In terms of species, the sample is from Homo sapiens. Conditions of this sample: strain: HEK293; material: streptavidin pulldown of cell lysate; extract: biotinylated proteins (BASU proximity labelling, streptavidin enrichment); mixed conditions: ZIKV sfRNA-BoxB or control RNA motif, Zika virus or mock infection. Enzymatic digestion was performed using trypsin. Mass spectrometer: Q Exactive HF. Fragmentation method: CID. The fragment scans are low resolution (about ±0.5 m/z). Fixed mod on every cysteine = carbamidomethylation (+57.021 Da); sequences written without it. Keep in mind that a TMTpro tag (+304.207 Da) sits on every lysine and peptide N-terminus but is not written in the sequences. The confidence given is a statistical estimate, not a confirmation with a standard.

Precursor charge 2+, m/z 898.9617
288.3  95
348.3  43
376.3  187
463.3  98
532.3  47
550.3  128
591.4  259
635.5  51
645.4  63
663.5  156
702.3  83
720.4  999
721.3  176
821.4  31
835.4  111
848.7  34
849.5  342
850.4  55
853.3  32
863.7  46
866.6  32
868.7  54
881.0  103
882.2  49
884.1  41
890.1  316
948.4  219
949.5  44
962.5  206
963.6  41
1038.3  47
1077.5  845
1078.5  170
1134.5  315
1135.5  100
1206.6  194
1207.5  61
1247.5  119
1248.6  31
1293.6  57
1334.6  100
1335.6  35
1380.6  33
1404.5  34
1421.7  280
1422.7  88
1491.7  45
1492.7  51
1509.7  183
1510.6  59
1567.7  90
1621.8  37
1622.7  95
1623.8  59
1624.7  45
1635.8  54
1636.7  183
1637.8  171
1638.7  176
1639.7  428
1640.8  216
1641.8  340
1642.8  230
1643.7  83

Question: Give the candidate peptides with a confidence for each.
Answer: ASSLGEIDESSELR
Chance of being right: 99%
Other possibilities: none found

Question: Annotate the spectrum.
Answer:
720.4,y6 or b5
1077.5,y9 or b8
849.5,b6
890.1,prec-H2O^2
1134.5,y10
1421.7,y13
591.4,y5
948.4,y8
962.5,b7
1206.6,b9
376.3,b1
1509.7,b12
663.5,b4
550.3,b3
1247.5,y11
835.4,y7
1334.6,y12
1135.5,y10 13C
463.3,b2
1622.7,b13
288.3,y2
1422.7,y13 13C
702.3,y6-H2O or b5-H2O
645.4,b4-H2O
1207.5,b9 13C
1510.6,b12 13C
1623.8,b13 13C
1293.6,b10
850.4,b6 13C
635.5,a4
1492.7,b12-NH3
532.3,b3-H2O
1491.7,b12-H2O
949.5,y8 13C
348.3,a1
963.6,b7 13C
1335.6,y12 13C
1380.6,b11
821.4,a6
1248.6,y11 13C

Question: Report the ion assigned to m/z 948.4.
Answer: Identity of m/z 948.4: y8 - the last 8 residues (IDESSELR), charge 1+.

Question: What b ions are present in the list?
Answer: b1, b2, b3, b4, b6, b7, b9, b10, b11, b12 and b13.

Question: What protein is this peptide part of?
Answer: Serine/threonine-protein kinase N2 (PKN2, Q16513), residues 581 to 594.